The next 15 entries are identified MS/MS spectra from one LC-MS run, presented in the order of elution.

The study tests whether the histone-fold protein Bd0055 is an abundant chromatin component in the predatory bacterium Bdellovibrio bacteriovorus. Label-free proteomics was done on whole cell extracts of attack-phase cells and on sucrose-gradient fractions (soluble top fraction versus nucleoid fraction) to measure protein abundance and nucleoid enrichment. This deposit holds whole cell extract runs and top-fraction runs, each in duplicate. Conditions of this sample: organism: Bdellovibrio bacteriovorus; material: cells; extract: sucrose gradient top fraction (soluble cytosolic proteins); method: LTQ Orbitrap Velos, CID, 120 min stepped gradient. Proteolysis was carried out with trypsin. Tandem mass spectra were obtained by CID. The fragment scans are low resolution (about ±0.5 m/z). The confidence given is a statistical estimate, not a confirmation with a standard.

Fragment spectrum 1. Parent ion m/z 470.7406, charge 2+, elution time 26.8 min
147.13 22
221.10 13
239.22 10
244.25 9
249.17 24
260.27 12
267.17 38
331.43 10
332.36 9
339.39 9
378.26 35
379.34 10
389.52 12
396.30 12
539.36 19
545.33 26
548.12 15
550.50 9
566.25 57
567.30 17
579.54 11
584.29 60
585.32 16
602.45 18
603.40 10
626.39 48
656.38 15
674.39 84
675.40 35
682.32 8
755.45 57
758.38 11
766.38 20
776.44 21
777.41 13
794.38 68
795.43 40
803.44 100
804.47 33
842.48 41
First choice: HEETSPIK
Assignment confidence: 99%
Chemical formula: C40H65N11O15
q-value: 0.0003
Order not fixed by the main ion series: T4-S5
Explained peaks: 147.13 y(1); 260.27 y(2); 545.33 y(5); 674.39 y(6); 803.44 y(7); 267.17 b(2); 396.30 b(3); 584.29 b(5); 794.38 b(7); 656.38 y(6)-H2O; 566.25 b(5)-H2O; 776.44 b(7)-H2O; 239.22 a(2); 766.38 a(7); 249.17 b(2)-H2O or b(4)++; 567.30 b(5)-H2O iso1; 585.32 b(5) iso1; 675.40 y(6) iso1; 777.41 b(7)-H2O iso1; 795.43 b(7) iso1; 804.47 y(7) iso1

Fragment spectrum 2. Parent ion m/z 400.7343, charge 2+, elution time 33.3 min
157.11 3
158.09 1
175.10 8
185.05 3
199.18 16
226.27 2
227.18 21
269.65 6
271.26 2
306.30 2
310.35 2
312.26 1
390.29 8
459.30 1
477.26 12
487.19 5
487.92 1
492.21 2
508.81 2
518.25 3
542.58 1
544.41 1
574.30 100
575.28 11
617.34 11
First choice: ILPSSQR
Assignment confidence: 95%
Chemical formula: C34H61N11O11
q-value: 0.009
Order not fixed by the main ion series: S5-Q6
Explained peaks: 175.10 y(1); 390.29 y(3); 477.26 y(4); 574.30 y(5); 227.18 b(2); 157.11 y(1)-H2O; 199.18 a(2); 575.28 y(5) iso1

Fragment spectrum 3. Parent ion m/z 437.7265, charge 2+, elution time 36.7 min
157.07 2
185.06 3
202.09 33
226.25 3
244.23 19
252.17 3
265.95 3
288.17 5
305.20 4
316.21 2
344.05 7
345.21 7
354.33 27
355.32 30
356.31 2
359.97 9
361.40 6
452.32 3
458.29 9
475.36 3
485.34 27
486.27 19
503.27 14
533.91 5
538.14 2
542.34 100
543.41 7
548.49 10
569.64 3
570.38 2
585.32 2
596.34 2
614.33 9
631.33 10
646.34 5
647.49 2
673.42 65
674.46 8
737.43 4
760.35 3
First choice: SNMGIQPK
Assignment confidence: 99%
Chemical formula: C36H63N11O12S
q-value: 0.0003
Order not fixed by the main ion series: S1-N2, P7-K8
Explained peaks: 244.23 y(2); 485.34 y(4); 542.34 y(5); 673.42 y(6); 202.09 b(2); 503.27 b(5); 631.33 b(6); 226.25 y(2)-H2O; 354.33 y(3)-H2O; 355.32 y(3)-NH3; 185.06 b(2)-NH3; 316.21 b(3)-NH3; 614.33 b(6)-NH3; 305.20 a(3); 475.36 a(5); 356.31 y(3)-NH3 iso1; 543.41 y(5) iso1; 674.46 y(6) iso1

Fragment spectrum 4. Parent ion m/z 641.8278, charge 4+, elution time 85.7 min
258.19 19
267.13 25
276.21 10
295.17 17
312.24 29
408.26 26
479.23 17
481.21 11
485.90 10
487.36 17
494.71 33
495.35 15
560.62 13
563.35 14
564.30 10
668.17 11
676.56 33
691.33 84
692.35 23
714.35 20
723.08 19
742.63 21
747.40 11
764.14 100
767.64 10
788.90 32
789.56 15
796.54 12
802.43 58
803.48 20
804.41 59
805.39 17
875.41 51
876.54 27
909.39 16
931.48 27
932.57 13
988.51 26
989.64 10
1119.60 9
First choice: SISHIIGQHM[Oxidation]FIGVSGHALTADEK
Assignment confidence: 90%
Chemical formula: C112H178N32O35S
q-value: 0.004
Order not fixed by the main ion series: S1-I2, S3-H9, F11-I12, G13-H17, A18-L19, T20-D22, E23-K24
Explained peaks: 276.21 y(2); 563.35 y(5); 747.40 y(7); 723.08 y(14)++; 796.54 y(15)++; 788.90 y(22)+++; 487.36 b(9)++; 691.33 b(12)++; 909.39 b(17)++; 668.17 b(19)+++; 764.14 b(22)+++; 258.19 y(2)-H2O; 676.56 y(6) or y(19)+++

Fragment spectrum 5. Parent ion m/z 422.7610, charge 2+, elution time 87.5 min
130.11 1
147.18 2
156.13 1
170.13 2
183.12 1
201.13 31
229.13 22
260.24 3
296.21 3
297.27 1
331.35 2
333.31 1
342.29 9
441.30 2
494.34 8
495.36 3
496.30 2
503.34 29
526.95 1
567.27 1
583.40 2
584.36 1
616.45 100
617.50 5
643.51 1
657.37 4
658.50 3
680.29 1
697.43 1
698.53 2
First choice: DIIVSGLK
Assignment confidence: 99%
Chemical formula: C38H69N9O12
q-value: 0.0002
Order not fixed by the main ion series: D1-I2, S5-G6
Explained peaks: 147.18 y(1); 260.24 y(2); 503.34 y(5); 616.45 y(6); 229.13 b(2); 342.29 b(3); 441.30 b(4); 201.13 a(2); 617.50 y(6) iso1

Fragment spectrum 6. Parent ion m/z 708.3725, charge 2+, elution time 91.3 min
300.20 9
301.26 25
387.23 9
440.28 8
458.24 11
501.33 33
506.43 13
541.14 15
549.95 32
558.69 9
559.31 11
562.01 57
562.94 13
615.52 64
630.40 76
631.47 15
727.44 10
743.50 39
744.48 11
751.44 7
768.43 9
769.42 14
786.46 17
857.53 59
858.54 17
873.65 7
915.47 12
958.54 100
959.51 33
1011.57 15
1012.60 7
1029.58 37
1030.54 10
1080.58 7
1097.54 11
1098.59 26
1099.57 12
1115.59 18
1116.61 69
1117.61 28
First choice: GEISATNIESIGPK
Assignment confidence: 99%
Chemical formula: C60H102N16O23
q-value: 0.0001
Order not fixed by the main ion series: G1-E2, S10-I11, G12-K14
Explained peaks: 301.26 y(3); 501.33 y(5); 630.40 y(6); 743.50 y(7); 857.53 y(8); 958.54 y(9); 1029.58 y(10); 1116.61 y(11); 615.52 y(12)++; 300.20 b(3); 387.23 b(4); 458.24 b(5); 559.31 b(6); 786.46 b(8); 915.47 b(9); 1115.59 b(11); 1011.57 y(10)-H2O; 506.43 y(10)-H2O++; 440.28 b(5)-H2O; 768.43 b(8)-H2O; 769.42 b(8)-NH3; 1097.54 b(11)-H2O; 1098.59 b(11)-NH3 or y(11)-H2O; 631.47 y(6) iso1; 744.48 y(7) iso1; 858.54 y(8) iso1; 959.51 y(9) iso1; 1030.54 y(10) iso1; 1117.61 y(11) iso1

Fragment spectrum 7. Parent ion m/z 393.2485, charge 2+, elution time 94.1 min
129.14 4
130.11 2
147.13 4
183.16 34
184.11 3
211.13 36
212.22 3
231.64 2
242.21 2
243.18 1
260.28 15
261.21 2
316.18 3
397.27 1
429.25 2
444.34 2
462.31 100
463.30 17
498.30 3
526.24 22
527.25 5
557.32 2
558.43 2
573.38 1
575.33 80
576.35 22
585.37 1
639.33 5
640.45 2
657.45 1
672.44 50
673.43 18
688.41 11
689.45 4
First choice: LPLPAFK
Assignment confidence: 95%
Chemical formula: C40H64N8O8
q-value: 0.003
Order not fixed by the main ion series: P4-F6
Explained peaks: 147.13 y(1); 462.31 y(4); 231.64 y(4)++; 575.33 y(5); 672.44 y(6); 211.13 b(2); 639.33 b(6); 129.14 y(1)-H2O; 557.32 y(5)-H2O; 183.16 a(2); 463.30 y(4) iso1; 576.35 y(5) iso1; 640.45 b(6) iso1; 673.43 y(6) iso1

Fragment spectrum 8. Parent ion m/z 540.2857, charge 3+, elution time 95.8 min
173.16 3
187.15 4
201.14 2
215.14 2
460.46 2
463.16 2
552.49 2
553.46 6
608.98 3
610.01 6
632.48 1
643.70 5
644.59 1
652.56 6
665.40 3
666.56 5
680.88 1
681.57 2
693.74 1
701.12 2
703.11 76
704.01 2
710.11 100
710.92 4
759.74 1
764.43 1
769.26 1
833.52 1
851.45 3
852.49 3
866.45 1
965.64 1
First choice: TVSLLGEITDKGEEK
Assignment confidence: 90%
Chemical formula: C69H119N17O27
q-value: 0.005
Order not fixed by the main ion series: T1-V2, L5-K15
Explained peaks: 610.01 y(11)++; 666.56 y(12)++; 710.11 y(13)++; 173.16 a(2)

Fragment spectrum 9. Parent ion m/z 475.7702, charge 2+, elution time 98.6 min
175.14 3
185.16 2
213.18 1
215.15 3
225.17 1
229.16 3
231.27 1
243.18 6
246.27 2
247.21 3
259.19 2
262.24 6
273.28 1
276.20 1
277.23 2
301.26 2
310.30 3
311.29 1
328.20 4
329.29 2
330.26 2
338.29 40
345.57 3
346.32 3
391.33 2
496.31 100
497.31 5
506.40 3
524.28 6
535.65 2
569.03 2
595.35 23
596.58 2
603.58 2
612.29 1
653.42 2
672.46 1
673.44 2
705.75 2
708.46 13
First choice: ELLVSFSR
Assignment confidence: 99%
Chemical formula: C43H71N11O13
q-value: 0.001
Order not fixed by the main ion series: E1-L2, S5-F6
Explained peaks: 175.14 y(1); 262.24 y(2); 496.31 y(4); 595.35 y(5); 708.46 y(6); 243.18 b(2); 338.29 b(3)-H2O; 524.28 b(5)-H2O; 215.15 a(2); 328.20 a(3); 497.31 y(4) iso1

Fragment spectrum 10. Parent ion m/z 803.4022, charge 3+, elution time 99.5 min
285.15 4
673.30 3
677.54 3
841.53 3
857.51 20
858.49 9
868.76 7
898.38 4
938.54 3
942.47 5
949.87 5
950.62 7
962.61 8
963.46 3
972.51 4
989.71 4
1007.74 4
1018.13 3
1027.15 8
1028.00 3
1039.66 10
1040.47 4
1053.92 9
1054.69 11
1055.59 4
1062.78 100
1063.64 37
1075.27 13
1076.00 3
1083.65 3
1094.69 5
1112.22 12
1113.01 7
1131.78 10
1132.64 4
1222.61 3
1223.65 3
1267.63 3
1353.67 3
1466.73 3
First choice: M[Oxidation]HPQYGLVIMNNHPNISDAIK
Assignment confidence: 99%
Chemical formula: C105H166N30O31S2
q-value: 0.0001
Order not fixed by the main ion series: M1-H2, P3-Y5, G6-V8, N11-H13, P14-I16, S17-D18
Explained peaks: 857.51 y(8); 1222.61 y(11); 1353.67 y(12); 677.54 y(12)++; 1466.73 y(13); 868.76 y(16)++; 1062.78 y(19)++; 285.15 b(2); 673.30 b(5); 942.47 b(8); 938.54 b(16)++; 1039.66 b(18)++; 1075.27 b(19)++; 1131.78 b(20)++; 1053.92 y(19)-H2O++ or y(19)-NH3++; 858.49 y(8) iso1; 1223.65 y(11) iso1

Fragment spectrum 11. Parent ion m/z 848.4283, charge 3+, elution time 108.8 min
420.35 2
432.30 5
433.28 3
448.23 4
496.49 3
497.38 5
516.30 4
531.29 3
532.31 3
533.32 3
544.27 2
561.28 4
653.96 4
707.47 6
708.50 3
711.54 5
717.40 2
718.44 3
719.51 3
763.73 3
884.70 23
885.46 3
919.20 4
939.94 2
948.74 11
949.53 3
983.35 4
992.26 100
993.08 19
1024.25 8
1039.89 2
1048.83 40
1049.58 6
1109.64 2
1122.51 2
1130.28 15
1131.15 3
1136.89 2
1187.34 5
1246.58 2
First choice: GLNYISQAQFDEADRQPLPGAPR
Assignment confidence: 99%
Chemical formula: C111H171N33O36
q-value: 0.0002
Order not fixed by the main ion series: G1-L2, A8-F10, E12-D14, R15-Q16, P17-L18, P19-R23
Explained peaks: 497.38 y(5); 707.47 y(7); 496.49 y(9)++; 653.96 y(12)++; 711.54 y(13)++; 884.70 y(16)++; 948.74 y(17)++; 992.26 y(18)++; 1048.83 y(19)++; 1130.28 y(20)++; 1187.34 y(21)++; 448.23 b(4); 561.28 b(5); 1122.51 b(10); 919.20 b(16)++; 1024.25 b(18)++; 544.27 b(5)-NH3; 708.50 y(7) iso1

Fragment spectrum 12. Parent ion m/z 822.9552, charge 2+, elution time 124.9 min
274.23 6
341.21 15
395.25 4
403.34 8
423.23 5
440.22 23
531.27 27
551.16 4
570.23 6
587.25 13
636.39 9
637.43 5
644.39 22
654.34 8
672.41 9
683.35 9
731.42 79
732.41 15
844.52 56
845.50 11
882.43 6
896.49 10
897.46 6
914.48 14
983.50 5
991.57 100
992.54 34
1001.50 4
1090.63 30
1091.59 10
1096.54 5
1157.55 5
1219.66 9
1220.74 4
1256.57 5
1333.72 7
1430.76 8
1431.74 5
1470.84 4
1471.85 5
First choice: LTPNEVFLSIQEVR
Assignment confidence: 99%
Chemical formula: C74H121N19O23
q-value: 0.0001
Order not fixed by the main ion series: L1-T2
Explained peaks: 274.23 y(2); 403.34 y(3); 531.27 y(4); 644.39 y(5); 731.42 y(6); 844.52 y(7); 423.23 y(7)++; 991.57 y(8); 1090.63 y(9); 1219.66 y(10); 1333.72 y(11); 1430.76 y(12); 654.34 b(6); 914.48 b(8); 1001.50 b(9); 1470.84 b(13); 636.39 b(6)-H2O; 896.49 b(8)-H2O; 983.50 b(9)-H2O; 1096.54 b(10)-H2O; 732.41 y(6) iso1; 845.50 y(7) iso1; 992.54 y(8) iso1; 1091.59 y(9) iso1; 1220.74 y(10) iso1; 1431.74 y(12) iso1

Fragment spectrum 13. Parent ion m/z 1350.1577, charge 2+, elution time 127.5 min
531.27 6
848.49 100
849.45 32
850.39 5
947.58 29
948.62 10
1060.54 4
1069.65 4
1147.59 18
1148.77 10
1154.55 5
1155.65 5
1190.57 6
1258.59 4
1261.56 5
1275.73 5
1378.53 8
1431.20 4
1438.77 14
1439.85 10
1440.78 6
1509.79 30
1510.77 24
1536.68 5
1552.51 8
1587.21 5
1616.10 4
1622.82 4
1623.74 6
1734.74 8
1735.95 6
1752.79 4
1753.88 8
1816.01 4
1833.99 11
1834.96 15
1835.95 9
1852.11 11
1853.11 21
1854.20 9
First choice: YENAFYSTTIAYQSIVPGYGEGLR
Assignment confidence: 90%
Chemical formula: C124H179N29O39
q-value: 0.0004
Order not fixed by the main ion series: Y1-I10, S14-I15, P17-Y19, G20-R24
Explained peaks: 531.27 y(5); 848.49 y(8); 947.58 y(9); 1147.59 y(11); 1275.73 y(12); 1438.77 y(13); 1509.79 y(14); 1190.57 b(10); 1261.56 b(11); 1752.79 b(15); 1258.59 y(12)-NH3; 1734.74 b(15)-H2O; 1833.99 b(16)-H2O; 1834.96 b(16)-NH3; 849.45 y(8) iso1; 948.62 y(9) iso1; 1148.77 y(11) iso1; 1439.85 y(13) iso1; 1510.77 y(14) iso1; 1835.95 b(16)-NH3 iso1

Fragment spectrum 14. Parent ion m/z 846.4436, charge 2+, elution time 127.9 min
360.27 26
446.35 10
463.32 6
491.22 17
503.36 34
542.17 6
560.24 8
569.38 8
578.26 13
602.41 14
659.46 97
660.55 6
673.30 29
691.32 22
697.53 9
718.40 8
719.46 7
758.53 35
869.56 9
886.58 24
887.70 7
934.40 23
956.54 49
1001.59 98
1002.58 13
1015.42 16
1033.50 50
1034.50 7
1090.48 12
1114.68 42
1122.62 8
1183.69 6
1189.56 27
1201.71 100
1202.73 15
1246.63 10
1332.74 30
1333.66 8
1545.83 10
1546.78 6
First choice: DPFMSIDQVGVGSLVK
Assignment confidence: 99%
Chemical formula: C75H122N18O24S
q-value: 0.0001
Order not fixed by the main ion series: D1-F3, L14-V15
Explained peaks: 446.35 y(4); 503.36 y(5); 602.41 y(6); 659.46 y(7); 758.53 y(8); 886.58 y(9); 1001.59 y(10); 1114.68 y(11); 1201.71 y(12); 1332.74 y(13); 360.27 b(3); 491.22 b(4); 578.26 b(5); 691.32 b(6); 934.40 b(8); 1033.50 b(9); 1090.48 b(10); 1189.56 b(11); 1246.63 b(12); 1333.66 b(13); 1545.83 b(15); 869.56 y(9)-NH3; 1183.69 y(12)-H2O; 560.24 b(5)-H2O; 673.30 b(6)-H2O; 1015.42 b(9)-H2O; 463.32 a(4); 660.55 y(7) iso1; 887.70 y(9) iso1; 1002.58 y(10) iso1; 1034.50 b(9) iso1; 1202.73 y(12) iso1; 1546.78 b(15) iso1

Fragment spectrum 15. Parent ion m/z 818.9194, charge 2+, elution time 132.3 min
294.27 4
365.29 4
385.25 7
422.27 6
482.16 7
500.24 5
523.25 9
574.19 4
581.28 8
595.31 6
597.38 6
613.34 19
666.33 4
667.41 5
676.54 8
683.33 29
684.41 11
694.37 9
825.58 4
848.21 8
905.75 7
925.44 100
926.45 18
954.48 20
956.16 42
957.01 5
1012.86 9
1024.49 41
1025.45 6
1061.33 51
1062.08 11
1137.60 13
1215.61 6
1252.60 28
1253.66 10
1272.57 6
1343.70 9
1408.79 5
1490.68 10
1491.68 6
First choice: DLGVDLVLEC[Carbamidomethyl]TGAFK
Assignment confidence: 99%
Chemical formula: C72H117N17O24S
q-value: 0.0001
Order not fixed by the main ion series: D1-L2
Explained peaks: 294.27 y(2); 365.29 y(3); 422.27 y(4); 523.25 y(5); 683.33 y(6); 925.44 y(8); 1024.49 y(9); 1137.60 y(10); 1252.60 y(11); 676.54 y(12)++; 1408.79 y(13); 385.25 b(4); 500.24 b(5); 613.34 b(6); 825.58 b(8); 954.48 b(9); 1215.61 b(11); 1272.57 b(12); 1343.70 b(13); 1490.68 b(14); 666.33 y(6)-NH3; 667.41 y(12)-H2O++; 482.16 b(5)-H2O; 595.31 b(6)-H2O; 694.37 b(7)-H2O; 684.41 y(6) iso1; 926.45 y(8) iso1; 1025.45 y(9) iso1; 1253.66 y(11) iso1; 1491.68 b(14) iso1